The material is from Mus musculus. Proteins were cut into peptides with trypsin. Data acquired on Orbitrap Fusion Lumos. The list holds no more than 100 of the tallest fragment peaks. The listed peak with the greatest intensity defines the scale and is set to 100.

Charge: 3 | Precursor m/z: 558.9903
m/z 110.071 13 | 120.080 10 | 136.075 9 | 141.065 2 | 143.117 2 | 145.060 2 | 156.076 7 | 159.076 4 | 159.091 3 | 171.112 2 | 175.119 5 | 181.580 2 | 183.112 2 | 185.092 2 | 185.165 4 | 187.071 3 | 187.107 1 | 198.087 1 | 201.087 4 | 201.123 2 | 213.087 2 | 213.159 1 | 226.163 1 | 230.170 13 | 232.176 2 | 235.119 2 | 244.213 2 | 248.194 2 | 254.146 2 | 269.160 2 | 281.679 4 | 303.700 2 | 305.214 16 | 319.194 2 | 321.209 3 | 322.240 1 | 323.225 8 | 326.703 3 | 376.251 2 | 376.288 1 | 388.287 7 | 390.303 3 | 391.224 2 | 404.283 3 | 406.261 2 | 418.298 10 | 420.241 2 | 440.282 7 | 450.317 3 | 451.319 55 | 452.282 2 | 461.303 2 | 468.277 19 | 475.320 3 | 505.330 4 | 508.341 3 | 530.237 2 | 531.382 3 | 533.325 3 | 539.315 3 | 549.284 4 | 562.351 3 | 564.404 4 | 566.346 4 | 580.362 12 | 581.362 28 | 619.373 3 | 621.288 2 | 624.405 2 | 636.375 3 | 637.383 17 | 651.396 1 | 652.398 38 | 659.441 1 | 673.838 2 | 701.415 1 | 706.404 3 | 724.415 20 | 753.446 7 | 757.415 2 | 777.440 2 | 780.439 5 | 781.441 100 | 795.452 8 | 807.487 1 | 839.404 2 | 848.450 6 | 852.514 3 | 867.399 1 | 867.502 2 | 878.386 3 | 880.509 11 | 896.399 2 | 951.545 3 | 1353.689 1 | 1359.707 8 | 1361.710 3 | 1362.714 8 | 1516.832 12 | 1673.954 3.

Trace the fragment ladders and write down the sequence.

The precursor, m/z 558.9903 with charge state 3+, has neutral mass 1673.949 Da.

y series read C-terminus first; origin at water plus a proton (19.018):
y1 451.319: +432.301 = K(+304.21)
y2 580.362: +129.043 = E
y3 637.383: +57.021 = G
y4 724.415: +87.032 = S
y5 795.452: +71.037 = A
Remaining mass between the last y ion and MH+: 879.50 = a stretch that the mass alone does not identify

b ions: N-terminus first, starting mass one proton (1.007):
b1 468.277: +467.270 = Y with the terminal +304.21
b2 581.362: +113.085 = L/I
b3 652.398: +71.036 = A
b4 781.441: +129.043 = E
b5 880.509: +99.068 = V
b6 951.545: +71.036 = A

Match: [+304.2071]-YLAEVASGEK[+304.2071], calculated mass 1673.949 Da. The mass differences alone cannot distinguish L from I.

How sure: almost certain, 99%
Ions assigned: 781.441: b4, 451.319: y1, 652.398: b3, 581.362: b2, 724.415: y4, 468.277: b1, 637.383: y3, 305.214: whole tag, 580.362: y2, 880.509: b5, 136.075: immonium Y, 795.452: y5, 753.446: a4, 440.282: a1, 159.076: internal AS, 281.679: y2-H2O 2+, 201.087: internal AE, 562.351: y2-H2O, 187.071: internal GE, 852.514: a5, 619.373: y3-H2O, 951.545: b6, 706.404: y4-H2O, 145.060: internal SG, 624.405: a3, 141.065: internal AS-H2O, 171.112: internal VA, 319.194: y3 2+, 777.440: y5-H2O, 143.117: internal VA-CO, 226.163: y1 2+